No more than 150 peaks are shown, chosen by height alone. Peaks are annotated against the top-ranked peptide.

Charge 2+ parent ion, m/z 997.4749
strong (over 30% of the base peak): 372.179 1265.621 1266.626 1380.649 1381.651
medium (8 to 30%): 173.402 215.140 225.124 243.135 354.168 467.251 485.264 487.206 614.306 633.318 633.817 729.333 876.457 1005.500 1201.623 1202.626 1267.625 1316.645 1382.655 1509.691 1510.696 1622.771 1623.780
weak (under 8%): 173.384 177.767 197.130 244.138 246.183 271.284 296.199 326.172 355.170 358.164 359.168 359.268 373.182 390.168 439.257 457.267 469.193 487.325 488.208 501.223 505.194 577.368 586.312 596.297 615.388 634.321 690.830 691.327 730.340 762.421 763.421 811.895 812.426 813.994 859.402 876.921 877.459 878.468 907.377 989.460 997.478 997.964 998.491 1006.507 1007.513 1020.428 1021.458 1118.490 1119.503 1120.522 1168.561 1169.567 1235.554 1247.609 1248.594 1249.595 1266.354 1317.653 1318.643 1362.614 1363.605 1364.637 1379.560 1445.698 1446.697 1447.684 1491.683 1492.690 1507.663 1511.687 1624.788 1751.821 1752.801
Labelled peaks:
246.183 → y2 +VK
359.268 → y3 +L
487.325 → y4 +Q
615.388 → y6 +GA
762.421 → y7 +M(+15.99)
876.457 → y8 +N
1005.500 → y9 +E
1168.561 → y10 +Y
1265.621 → y11 +P
633.318 → y11(2+)
1380.649 → y12 +D
690.830 → y12(2+)
1509.691 → y13 +E
1622.771 → y14 +L
811.895 → y14(2+)
1751.821 → y15 +E
243.135 → b2 +EI
372.179 → b3 +E
485.264 → b4 +L
614.306 → b5 +E
729.333 → b6 +D
989.460 → b8 +PY
1118.490 → b9 +E
1379.560 → b11 +NM(+15.99)
1201.623 → y11-CH4SO
1247.609 → y11-H2O
1248.594 → y11-NH3
1316.645 → y12-CH4SO
1363.605 → y12-NH3
1445.698 → y13-CH4SO
1491.683 → y13-H2O
225.124 → b2-H2O
354.168 → b3-H2O
467.251 → b4-H2O
596.297 → b5-H2O
215.140 → a2
457.267 → a4
586.312 → a5
997.478 → prec(2+)
358.164 → LED internal
390.168 → PYE internal
487.206 → ELED internal
505.194 → EDPY internal
244.138 → b2 iso1
355.170 → b3-H2O iso1
359.168 → LED internal iso1
373.182 → b3 iso1
488.208 → ELED internal iso1
633.817 → y11(2+) iso1
634.321 → y11(2+) iso2
691.327 → y12(2+) iso1
730.340 → b6 iso1
763.421 → y7 iso1
877.459 → y8 iso1
878.468 → y8 iso2
1006.507 → y9 iso1
1007.513 → y9 iso2
1169.567 → y10 iso1
1202.626 → y11-CH4SO iso1
1249.595 → y11-NH3 iso1
1266.626 → y11 iso1
1267.625 → y11 iso2
1317.653 → y12-CH4SO iso1
1381.651 → y12 iso1
1382.655 → y12 iso2
1446.697 → y13-CH4SO iso1
1492.690 → y13-H2O iso1
1510.696 → y13 iso1
1511.687 → y13 iso2
1623.780 → y14 iso1
1624.788 → y14 iso2
Peptide: EIELEDPYENM(+15.99)GAQLVK
Confidence in the match: 0.99
Mods: oxidation on M11
Mass error: +0.1 ppm
Share of listed intensity explained: 89%
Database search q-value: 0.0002
Taxon: Ferrimicrobium acidiphilum
Neutral mass: 1992.935 Da

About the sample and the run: Sample from Ferrimicrobium acidiphilum DSM 19497. Sample conditions: run type: fraction series; strain: DSM 19497; material: cells; fraction: basic reverse phase fraction 07. The sample was digested using trypsin. Acquisition details: instrument Orbitrap Fusion, fragmentation HCD.